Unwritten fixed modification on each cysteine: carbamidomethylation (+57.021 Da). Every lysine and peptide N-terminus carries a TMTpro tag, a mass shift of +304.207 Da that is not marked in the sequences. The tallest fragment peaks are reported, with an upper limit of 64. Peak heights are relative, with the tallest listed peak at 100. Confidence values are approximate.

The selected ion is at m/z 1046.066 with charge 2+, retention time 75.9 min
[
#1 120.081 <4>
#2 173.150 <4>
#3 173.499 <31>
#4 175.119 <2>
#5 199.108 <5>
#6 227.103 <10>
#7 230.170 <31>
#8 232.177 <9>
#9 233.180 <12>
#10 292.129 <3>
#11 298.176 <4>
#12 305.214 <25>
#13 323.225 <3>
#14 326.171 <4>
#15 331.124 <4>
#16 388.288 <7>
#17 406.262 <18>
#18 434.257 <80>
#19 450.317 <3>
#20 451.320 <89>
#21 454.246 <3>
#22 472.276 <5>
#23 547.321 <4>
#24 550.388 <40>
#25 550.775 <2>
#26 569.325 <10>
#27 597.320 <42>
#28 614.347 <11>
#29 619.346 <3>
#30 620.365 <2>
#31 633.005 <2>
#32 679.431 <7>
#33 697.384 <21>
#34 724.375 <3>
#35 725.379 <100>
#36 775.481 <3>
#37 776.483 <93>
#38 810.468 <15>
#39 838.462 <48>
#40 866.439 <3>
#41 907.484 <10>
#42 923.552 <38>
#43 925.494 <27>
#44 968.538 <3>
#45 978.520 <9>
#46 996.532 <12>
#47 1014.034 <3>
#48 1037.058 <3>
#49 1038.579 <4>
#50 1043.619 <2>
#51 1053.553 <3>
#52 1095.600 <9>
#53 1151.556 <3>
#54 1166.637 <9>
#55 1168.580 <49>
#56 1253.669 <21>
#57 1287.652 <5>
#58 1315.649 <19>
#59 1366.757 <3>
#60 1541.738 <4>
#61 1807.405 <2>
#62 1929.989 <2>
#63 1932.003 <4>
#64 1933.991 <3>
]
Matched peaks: y(1) +K 451.320, y(2) +V 550.388, y(3) +E 679.431, y(4) +P 776.483, y(5) +F 923.552, y(6) +D 1038.579, y(7) +G 1095.600, y(8) +A 1166.637, y(9) +S 1253.669, y(10) +I 1366.757, b(1) +E 434.257, b(2) +Y 597.320, b(3) +Q 725.379, b(4) +I 838.462, b(5) +S 925.494, b(6) +A 996.532, b(7) +G 1053.553, b(8) +D 1168.580, b(9) +F 1315.649, b(11) +PE 1541.738, b(5)-H2O 907.484, b(6)-H2O 978.520, b(8)-NH3 1151.556, a(1) 406.262, a(2) 569.325, a(3) 697.384, a(4) 810.468, a(6) 968.538, a(9) 1287.652, prec-H2O 2+ 1037.058, int(PE-CO) 199.108, int(PE) 227.103, int(YQ) 292.129, int(PEV) 326.171, int(SAGD) 331.124, imm F 120.081, intact tag 305.214
Candidates, best first:
#1 EYQISAGDFPEVK (firm)
Calculated mass: 2090.1181 Da | Organism: Rattus norvegicus | Precursor neutral mass: 2090.117 Da

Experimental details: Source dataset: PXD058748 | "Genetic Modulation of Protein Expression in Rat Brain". The sample was sourced from Rattus norvegicus. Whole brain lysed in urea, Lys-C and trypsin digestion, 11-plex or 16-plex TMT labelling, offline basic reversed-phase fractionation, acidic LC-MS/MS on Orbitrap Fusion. Conditions of this sample: material: whole brain. Digested with trypsin. Note that the data were acquired on Orbitrap Fusion with HCD fragmentation.